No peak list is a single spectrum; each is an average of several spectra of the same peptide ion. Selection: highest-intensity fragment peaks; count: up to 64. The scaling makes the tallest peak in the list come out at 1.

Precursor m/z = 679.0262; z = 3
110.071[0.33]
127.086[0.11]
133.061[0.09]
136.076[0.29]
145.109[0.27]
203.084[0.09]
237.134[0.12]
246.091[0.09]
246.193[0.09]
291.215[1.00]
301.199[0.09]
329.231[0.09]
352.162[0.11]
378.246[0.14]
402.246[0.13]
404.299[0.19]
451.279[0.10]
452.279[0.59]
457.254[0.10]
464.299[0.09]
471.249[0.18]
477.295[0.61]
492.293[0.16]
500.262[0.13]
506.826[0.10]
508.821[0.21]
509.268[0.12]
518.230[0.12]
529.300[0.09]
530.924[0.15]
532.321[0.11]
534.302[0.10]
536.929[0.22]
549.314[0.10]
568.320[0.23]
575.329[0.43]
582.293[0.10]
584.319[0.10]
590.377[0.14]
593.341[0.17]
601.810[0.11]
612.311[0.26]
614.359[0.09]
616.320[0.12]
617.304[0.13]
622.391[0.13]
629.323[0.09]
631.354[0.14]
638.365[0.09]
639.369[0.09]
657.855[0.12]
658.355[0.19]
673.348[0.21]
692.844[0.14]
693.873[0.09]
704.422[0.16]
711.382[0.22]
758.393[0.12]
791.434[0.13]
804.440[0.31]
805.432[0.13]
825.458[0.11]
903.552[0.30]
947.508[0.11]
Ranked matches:
  [iTRAQ4plex]-ALYTPNHFNENIWK[iTRAQ4plex] (99%)
Mods: an iTRAQ 4-plex tag on the N-terminus and an iTRAQ 4-plex tag on K14
Elemental formula: C90[13C]6H139N23[15N]2O24
Matched intensity: 43%
Bonds covered: 12 of 13
Order taken from the database: A1-L2
Explained peaks: 110.071 = imm H | 136.076 = imm Y | 145.109 = whole tag | 291.215 = y1 | 329.231 = b2 | 464.299 = a3 | 471.249 = b7^2+ | 477.295 = y2 | 492.293 = b3 | 575.329 = b4-H2O | 590.377 = y3 | 593.341 = b4 | 601.810 = b9^2+ | 616.320 = y8^2+ | 673.348 = y9^2+ | 704.422 = y4 | 804.440 = b6 | 805.432 = b6 13C | 947.508 = y6

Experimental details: organism=Plasmodium falciparum. Fragmentation = HCD.